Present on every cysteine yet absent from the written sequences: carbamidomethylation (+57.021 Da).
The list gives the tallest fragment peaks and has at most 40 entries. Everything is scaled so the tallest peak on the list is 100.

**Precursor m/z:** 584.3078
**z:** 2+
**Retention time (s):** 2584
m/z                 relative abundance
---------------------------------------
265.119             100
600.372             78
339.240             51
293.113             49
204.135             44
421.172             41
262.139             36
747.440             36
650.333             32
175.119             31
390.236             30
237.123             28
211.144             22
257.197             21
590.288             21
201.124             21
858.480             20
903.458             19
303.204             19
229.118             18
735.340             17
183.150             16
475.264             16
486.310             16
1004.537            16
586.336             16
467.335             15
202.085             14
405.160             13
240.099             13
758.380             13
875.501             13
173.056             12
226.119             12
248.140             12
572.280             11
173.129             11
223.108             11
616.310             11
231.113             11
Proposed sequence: YEQFPLKKD [99%]
Mods: none
Formula: C55H82N12O16
Precursor error: +3.3 ppm
Cleavages seen: 6 of 8
Fragment annotation: 265.119 = a2, 600.372 = y5, 339.240 = internal-PLK, 293.113 = b2, 421.172 = b3, 262.139 = y2, 747.440 = y6, 390.236 = y3, 211.144 = internal-PL, 257.197 = internal-KK, 858.480 = y7-NH3, 183.150 = internal-PL-CO, 486.310 = internal-FPLK, 1004.537 = y8, 467.335 = internal-PLKK, 875.501 = y7

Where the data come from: Digested with trypsin. Run on Q Exactive.